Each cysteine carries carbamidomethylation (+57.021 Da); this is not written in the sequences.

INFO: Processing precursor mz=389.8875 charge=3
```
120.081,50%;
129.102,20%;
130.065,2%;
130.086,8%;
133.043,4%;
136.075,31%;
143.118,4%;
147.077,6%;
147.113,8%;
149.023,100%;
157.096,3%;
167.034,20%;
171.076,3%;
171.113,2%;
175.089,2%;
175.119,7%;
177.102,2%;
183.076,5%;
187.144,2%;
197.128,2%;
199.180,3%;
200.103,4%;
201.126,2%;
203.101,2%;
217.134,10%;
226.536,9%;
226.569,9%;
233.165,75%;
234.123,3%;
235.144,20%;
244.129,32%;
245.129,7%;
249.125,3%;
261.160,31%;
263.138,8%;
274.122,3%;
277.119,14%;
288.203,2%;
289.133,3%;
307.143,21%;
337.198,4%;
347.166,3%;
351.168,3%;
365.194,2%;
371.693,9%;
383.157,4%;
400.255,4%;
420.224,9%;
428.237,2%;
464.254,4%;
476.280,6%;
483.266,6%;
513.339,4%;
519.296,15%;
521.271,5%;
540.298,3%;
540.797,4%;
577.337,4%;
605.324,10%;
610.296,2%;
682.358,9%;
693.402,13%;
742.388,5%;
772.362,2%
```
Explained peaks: y5+ at 605.324, y6++ at 371.693, y1+ at 175.119, y4+ at 476.280, b2-NH3+ at 183.076, y6+ at 742.388, b2+ at 200.103, y9-NH3++ at 540.298, y7++ at 428.237
Candidate: AQILHESITR (90%)
Formula: C50H86N16O16
Matched intensity: 7%
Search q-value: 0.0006
Organism: Fervidobacterium changbaicum
Precursor neutral mass: 1166.641 Da

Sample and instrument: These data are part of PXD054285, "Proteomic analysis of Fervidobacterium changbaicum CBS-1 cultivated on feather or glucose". Sample from Fervidobacterium changbaicum. Conditions of this sample: strain: CBS-1; genome: CP026721. Proteolysis was carried out with trypsin. The spectra were recorded on Orbitrap Exploris 480.